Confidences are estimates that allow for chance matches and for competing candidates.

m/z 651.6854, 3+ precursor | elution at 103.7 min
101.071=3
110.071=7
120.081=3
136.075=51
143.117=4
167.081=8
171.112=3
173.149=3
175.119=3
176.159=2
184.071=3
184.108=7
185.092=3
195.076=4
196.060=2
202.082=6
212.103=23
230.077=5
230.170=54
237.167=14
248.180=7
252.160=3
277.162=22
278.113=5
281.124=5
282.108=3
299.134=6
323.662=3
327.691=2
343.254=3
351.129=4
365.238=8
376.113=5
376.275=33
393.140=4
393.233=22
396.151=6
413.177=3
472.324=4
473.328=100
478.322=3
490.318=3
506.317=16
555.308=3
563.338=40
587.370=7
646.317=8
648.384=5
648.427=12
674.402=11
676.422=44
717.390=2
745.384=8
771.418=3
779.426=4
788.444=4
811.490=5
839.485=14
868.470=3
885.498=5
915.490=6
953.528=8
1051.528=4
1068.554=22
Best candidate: (tmt)-YLGLYNDPNSNPK(tmt)
Estimated confidence: 99%
Formula: C83[13C]8H139N19[15N]2O26
Calculated monoisotopic mass: 1952.0409 Da
Cleavages seen: 12 of 12
Observed mass: 1952.034 Da
Explained peaks: 473.33 -> y2, 230.17 -> intact tag, 136.08 -> Y immonium, 676.42 -> b4, 563.34 -> b3, 376.28 -> y1, 212.10 -> internal PN, 393.23 -> b1, 1068.55 -> b7, 506.32 -> b2, 237.17 -> y2(2+), 839.49 -> b5, 648.43 -> a4, 674.40 -> y4, 953.53 -> b6, 365.24 -> a1, 587.37 -> y3, 184.11 -> internal PN-CO, 202.08 -> internal NS, 299.13 -> internal PNS, 811.49 -> a5, 278.11 -> internal YN, 281.12 -> internal PNS-H2O, 885.50 -> y6, 230.08 -> internal ND, 788.44 -> y5, 1051.53 -> b7-NH3, 393.14 -> internal YND, 143.12 -> internal LG-CO, 478.32 -> a2, 171.11 -> internal LG, 184.07 -> internal NS-H2O, 771.42 -> y5-NH3, 413.18 -> internal PNSN, 868.47 -> y6-NH3

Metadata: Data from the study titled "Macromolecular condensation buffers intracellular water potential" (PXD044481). Species: Mus musculus. The sample: material: primary lung fibroblasts; tmt channels: control, hypoosmotic, hyperosmotic, low temperature, high temperature (duplicates) mixed in one run. For digestion, trypsin was used. Setup: Q Exactive, HCD.